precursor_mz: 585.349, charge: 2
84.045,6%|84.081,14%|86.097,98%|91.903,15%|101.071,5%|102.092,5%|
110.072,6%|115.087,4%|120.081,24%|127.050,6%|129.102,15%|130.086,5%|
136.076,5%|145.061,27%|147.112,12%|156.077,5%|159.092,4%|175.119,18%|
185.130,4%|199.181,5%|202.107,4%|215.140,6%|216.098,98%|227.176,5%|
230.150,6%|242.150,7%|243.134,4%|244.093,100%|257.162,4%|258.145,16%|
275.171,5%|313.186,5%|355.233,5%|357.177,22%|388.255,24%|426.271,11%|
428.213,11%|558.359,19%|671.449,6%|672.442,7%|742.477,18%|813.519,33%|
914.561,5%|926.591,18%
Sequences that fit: {"[Carbamidomethyl]-DAIAALGLLQK": "60%", "D[Carbamidomethyl]AIAALGLLQK": "10%"}
Observed mass: 1168.683 Da
Ions assigned for the first candidate:
* 84.045 = Q-NH3 immonium
* 84.081 = K-NH3 immonium
* 86.097 = L/I immonium
* 101.071 = Q immonium
* 129.102 = y_1-H2O
* 130.086 = y_1-NH3
* 145.061 = a_1
* 147.112 = y_1
* 185.130 = int AI
* 199.181 = int LL-CO
* 216.098 = a_2
* 227.176 = int LL
* 242.150 = int LQ
* 244.093 = b_2
* 257.162 = y_2-H2O
* 258.145 = y_2-NH3
* 275.171 = y_2
* 313.186 = int AALG
* 355.233 = int LLQ
* 357.177 = b_3
* 388.255 = y_3
* 428.213 = b_4
* 558.359 = y_5
* 671.449 = y_6
* 742.477 = y_7
* 813.519 = y_8
* 926.591 = y_9

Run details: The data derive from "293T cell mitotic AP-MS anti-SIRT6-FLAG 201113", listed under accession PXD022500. Sample source (organism): Homo sapiens. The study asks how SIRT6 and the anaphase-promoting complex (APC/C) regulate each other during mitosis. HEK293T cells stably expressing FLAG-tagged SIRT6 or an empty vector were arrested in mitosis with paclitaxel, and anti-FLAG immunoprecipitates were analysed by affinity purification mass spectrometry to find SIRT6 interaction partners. The peptides result from digestion with trypsin. MS2 spectra: HCD, acquired on Q Exactive HF.